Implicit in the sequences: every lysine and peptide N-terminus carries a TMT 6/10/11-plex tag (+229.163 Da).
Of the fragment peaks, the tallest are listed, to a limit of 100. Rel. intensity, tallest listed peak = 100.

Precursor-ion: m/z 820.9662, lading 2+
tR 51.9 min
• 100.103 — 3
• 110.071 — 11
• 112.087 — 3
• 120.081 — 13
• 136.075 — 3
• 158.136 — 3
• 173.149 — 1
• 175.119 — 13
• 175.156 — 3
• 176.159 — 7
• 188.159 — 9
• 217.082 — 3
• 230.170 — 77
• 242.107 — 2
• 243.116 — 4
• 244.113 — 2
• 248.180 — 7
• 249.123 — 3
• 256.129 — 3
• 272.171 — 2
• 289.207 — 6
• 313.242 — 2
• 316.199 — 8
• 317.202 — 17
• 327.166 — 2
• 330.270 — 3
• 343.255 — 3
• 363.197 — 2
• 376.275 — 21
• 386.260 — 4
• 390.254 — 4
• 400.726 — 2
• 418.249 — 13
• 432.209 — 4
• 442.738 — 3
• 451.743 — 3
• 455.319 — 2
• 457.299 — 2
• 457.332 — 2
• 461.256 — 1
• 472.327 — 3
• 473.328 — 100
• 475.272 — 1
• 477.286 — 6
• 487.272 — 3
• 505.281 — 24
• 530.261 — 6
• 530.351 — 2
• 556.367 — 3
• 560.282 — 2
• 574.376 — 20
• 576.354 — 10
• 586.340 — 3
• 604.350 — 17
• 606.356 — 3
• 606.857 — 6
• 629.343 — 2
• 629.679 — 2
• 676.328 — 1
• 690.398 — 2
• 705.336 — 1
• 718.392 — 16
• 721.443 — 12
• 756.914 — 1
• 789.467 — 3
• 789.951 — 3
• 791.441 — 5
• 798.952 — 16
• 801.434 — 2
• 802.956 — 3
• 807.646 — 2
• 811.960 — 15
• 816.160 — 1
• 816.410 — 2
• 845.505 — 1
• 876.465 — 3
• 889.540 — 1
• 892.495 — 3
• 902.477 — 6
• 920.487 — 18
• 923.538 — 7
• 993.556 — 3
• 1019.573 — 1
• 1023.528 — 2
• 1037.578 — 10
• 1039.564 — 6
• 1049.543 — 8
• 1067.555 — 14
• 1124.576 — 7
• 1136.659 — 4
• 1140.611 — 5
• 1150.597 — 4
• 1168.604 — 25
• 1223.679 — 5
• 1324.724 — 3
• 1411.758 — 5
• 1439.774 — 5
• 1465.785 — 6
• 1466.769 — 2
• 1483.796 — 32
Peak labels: y1 (376.275) | y2 (473.328) | y3 (574.376) | y4 (721.443) | y6 (923.538) | y7 (1037.578) | y8 (1136.659) | y9 (1223.679) | y10 (1324.724) | b1 (317.202) | b2 (418.249) | b3 (505.281) | b4 (604.350) | b5 (718.392) | b7 (920.487) | b8 (1067.555) | b9 (1168.604) | y2-H2O (455.319) | y3-H2O (556.367) | y7-H2O (1019.573) | b3-H2O (487.272) | b4-H2O (586.340) | b6-H2O (801.434) | b7-H2O (902.477) | b8-H2O (1049.543) | b9-H2O (1150.597) | a1 (289.207) | a2 (390.254) | a3 (477.286) | a4 (576.354) | a5 (690.398) | a7 (892.495) | a8 (1039.564) | a9 (1140.611) | p-H2O²⁺ (811.960) | internal TF (249.123) | imm(F) (120.081) | cleaved tag (230.170)
Peptide: STSVNTTFTPK
Probability: 0.99
Precursor error: -0.5 ppm
Intensity explained: 67%
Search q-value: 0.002
Species: Plasmodium falciparum

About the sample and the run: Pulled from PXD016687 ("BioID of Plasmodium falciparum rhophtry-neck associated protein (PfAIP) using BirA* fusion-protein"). The sample was sourced from Plasmodium falciparum. Experimental condition: material: schizont-infected erythrocytes; genotype: PfAIP-2xFKBP-GFP with mCherry-FRB-BirA* ligase; extract: streptavidin enrichment of biotinylated proteins; method: TMT labelling, nanoLC-MS/MS Q Exactive Plus, positive DDA; mixed samples: rapalog-treated and untreated. Protease used: trypsin.